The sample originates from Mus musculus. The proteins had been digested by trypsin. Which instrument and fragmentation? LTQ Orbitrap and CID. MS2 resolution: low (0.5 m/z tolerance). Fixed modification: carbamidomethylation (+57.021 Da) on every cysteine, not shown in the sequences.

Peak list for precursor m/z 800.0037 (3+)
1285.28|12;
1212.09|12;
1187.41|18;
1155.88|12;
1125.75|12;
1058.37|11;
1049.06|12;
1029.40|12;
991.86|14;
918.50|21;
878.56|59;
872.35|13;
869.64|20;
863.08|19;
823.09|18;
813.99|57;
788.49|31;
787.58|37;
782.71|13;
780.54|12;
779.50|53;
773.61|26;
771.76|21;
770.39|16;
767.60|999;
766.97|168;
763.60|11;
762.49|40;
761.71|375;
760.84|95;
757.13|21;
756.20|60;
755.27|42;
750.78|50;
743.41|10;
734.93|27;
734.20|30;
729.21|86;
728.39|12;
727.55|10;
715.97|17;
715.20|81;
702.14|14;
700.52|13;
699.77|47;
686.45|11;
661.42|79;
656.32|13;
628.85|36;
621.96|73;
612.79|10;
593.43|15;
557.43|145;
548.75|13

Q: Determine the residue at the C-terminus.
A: Arginine [R].

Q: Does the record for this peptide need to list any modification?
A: The answer is yes: phosphorylation on S6.

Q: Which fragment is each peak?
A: 557.43 (y12^2); 621.96 (y13^2); 715.20 (y15^2); 779.50 (y16^2); 661.42 (y19^3); 699.77 (y20^3); 761.71 (y21^3); 878.56 (y18-H3PO4^2); 918.50 (y18-H2O^2); 729.21 (y21-H3PO4^3); 767.60 (parent-H3PO4^3)

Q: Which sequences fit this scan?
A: DWDKES[Phospho]EGEEPAGGRAEAAASR, confident

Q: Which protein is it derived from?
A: RRP15-like protein (Rrp15, Q9CYX7), residues 260 to 281.

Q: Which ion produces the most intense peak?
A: m/z 767.60, ion parent-H3PO4^3, the whole peptide after loss of phosphoric acid.